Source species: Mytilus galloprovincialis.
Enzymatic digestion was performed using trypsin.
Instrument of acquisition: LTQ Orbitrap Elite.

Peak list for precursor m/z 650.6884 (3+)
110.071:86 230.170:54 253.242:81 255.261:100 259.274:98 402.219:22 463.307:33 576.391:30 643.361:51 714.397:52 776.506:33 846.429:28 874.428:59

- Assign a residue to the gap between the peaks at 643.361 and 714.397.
  Measured gap 71.036 versus residue mass 71.037: a match to alanine (A).

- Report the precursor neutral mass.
  First m/z − 1.00728, then × 3: 1949.043 Da.

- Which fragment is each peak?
  110.07 (imm H), 874.43 (b6), 230.17 (cleaved tag), 714.40 (b5), 643.36 (b4), 463.31 (y2), 776.51 (y5), 576.39 (y3), 846.43 (a6), 402.22 (b2)

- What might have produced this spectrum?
  (tmt)-GDIQAC(cam)HYSIISK(tmt) (very high)

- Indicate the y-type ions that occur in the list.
  y2, y3 and y5.

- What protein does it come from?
  EF-hand domain-containing protein (MGAL_10B075058, A0A8B6H932), residues 430 to 442 (not unique: other genes encoding it, 1).